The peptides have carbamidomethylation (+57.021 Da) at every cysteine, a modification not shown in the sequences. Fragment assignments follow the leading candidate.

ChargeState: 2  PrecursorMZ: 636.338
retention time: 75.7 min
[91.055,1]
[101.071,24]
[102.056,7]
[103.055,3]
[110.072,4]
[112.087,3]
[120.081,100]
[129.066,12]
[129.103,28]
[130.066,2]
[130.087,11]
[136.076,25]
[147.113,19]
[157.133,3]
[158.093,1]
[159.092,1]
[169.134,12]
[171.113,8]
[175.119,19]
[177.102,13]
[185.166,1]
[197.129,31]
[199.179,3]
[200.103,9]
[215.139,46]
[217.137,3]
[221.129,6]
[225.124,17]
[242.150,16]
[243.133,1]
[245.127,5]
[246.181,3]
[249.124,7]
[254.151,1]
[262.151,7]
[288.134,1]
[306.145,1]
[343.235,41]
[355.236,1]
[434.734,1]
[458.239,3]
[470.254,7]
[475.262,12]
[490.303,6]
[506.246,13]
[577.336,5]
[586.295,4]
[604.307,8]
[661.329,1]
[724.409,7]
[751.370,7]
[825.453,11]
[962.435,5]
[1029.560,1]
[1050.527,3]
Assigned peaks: 120.081 F immonium, 215.139 a2, 343.235 y3, 197.129 PV internal, 129.103 y1-H2O, 147.113 y1, 225.124 b2-H2O, 169.134 PV-CO internal, 825.453 y7, 130.087 y1-NH3, 171.113 LG internal, 102.056 a1, 249.124 FT internal, 724.409 y6, 221.129 FT-CO internal, 490.303 y4, 577.336 y5, 245.127 FP internal, 246.181 y2, 243.133 b2, 306.145 GFT internal, 288.134 GFT-H2O internal
Peptide call: ELGFTFSFPVK
How sure: high
Other contenders: nothing close
Modified residues: none
Chemical formula: C63H90N12O16
Backbone bonds with an ion: 8 of 10
Residues the ladder does not order: E1-L2, G3-F4

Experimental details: Source species: Arabidopsis thaliana. Sample conditions: strain: Col-0; material: roots; treatment: naphthyl acetic acid; dose: 5 µM; time: 3 days after treatment (17 days growth); medium: 0.3x Murashige and Skoog, 1% sucrose, liquid; extract: anti-GFP co-immunoprecipitation of crosslinked microsomes. Digestion protease: trypsin. The measurements were made on Q Exactive.